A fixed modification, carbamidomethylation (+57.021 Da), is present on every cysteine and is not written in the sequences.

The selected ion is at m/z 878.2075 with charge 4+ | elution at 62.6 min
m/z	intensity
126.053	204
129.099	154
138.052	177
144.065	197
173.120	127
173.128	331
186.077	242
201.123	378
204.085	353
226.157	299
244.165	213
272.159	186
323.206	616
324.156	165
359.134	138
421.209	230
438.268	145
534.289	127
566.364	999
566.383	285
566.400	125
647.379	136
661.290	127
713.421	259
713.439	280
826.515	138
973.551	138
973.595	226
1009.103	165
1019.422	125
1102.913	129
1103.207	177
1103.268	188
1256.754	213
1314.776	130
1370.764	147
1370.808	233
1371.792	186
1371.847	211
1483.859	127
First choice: unknown
Precursor neutral mass: 3508.801 Da

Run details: The peptides result from digestion with trypsin.